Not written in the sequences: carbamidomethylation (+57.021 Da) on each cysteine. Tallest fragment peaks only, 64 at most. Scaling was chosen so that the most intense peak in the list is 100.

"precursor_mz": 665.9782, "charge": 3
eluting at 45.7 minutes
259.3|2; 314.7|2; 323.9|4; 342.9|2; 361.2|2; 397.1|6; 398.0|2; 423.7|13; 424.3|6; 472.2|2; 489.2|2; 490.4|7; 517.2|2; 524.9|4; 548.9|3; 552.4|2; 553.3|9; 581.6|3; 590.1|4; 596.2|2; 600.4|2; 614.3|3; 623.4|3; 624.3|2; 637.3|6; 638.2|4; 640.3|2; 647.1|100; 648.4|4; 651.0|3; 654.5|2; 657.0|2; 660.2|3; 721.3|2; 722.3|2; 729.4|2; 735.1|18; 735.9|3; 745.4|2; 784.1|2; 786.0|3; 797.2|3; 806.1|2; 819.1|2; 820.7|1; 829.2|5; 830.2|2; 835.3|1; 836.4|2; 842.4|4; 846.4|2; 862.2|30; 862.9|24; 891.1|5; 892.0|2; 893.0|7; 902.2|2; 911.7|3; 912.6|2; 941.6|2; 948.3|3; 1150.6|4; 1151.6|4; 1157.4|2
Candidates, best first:
1. [Gln->pyro-Glu]-QVEGMHGLISDAEERGER (99%)
Mods: cyclisation to pyroglutamate on the N-terminus
Monoisotopic mass: 1994.9116 Da
Precursor mass error: +0.6 ppm
Explained intensity: 21%
Bonds covered: 10 of 17
Order taken from the database: Q1-E3, H6-G7, S10-D11, A12-E14, G16-E17
Peak assignments: 361.2: y3, 259.3: y4++, 846.4: y7, 423.7: y7++, 524.9: y9++, 581.6: y10++, 735.1: y13++, 553.3: y15+++, 397.1: b4, 722.3: b7, 1150.6: b11, 911.7: b17++, 398.0: b4 iso1, 1151.6: b11 iso1

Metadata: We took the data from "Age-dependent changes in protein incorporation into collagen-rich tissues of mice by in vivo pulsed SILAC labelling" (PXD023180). organism=Mus musculus. Conditions of this sample: treatment: pulsed SILAC heavy lysine diet. The peptides come from proteins digested with trypsin. Fragment ions were generated by CID. Fragment m/z values are accurate only to about 0.5.